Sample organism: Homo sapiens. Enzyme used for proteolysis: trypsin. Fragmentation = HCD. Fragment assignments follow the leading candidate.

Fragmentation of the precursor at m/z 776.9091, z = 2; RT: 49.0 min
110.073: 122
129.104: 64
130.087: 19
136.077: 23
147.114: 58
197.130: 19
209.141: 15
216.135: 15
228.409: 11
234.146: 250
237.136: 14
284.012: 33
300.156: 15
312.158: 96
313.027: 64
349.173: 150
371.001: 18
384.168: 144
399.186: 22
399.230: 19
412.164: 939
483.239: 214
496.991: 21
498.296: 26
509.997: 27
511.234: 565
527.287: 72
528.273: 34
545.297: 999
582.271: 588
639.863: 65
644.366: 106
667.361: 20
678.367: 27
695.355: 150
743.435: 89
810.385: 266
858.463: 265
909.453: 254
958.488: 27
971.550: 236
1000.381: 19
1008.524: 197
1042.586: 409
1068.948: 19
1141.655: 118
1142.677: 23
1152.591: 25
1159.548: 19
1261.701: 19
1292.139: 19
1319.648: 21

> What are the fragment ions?
147.114 -> y1 +K | 234.146 -> y2 +S | 349.173 -> y3 +D | 545.297 -> y5 +PV | 644.366 -> y6 +V | 743.435 -> y7 +V | 858.463 -> y8 +D | 971.550 -> y9 +I | 1042.586 -> y10 +A | 1141.655 -> y11 +V | 639.863 -> y12^2+ +H | 412.164 -> b3 +[Gln->pyro-Glu]-QYH | 511.234 -> b4 +V | 582.271 -> b5 +A | 695.355 -> b6 +I | 810.385 -> b7 +D | 909.453 -> b8 +V | 1008.524 -> b9 +V | 129.104 -> y1-18 | 130.087 -> y1-17 | 216.135 -> y2-18 | 527.287 -> y5-18 | 528.273 -> y5-17 | 384.168 -> a3 | 483.239 -> a4 | 667.361 -> a6 | 197.130 -> int. VP | 209.141 -> int. HV-28 | 237.136 -> int. HV | 300.156 -> int. AID | 312.158 -> int. PVD | 399.230 -> int. VAID | 110.073 -> imm. H | 136.077 -> imm. Y

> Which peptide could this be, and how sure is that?
  [Gln->pyro-Glu]-QYHVAIDVVPVDSK	almost certain, 99%

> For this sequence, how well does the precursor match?
The expected m/z is 776.9039, making the error +6.7 ppm.

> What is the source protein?
T-box transcription factor TBX22 (TBX22, Q9Y458), residues 137 to 150.

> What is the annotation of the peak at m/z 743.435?
m/z 743.435 corresponds to y7, i.e. the last 7 residues (VVPVDSK), charge 1+.

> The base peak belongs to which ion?
The ion y5 gives the peak at m/z 545.297; it corresponds to the last 5 residues (PVDSK), charge 1+.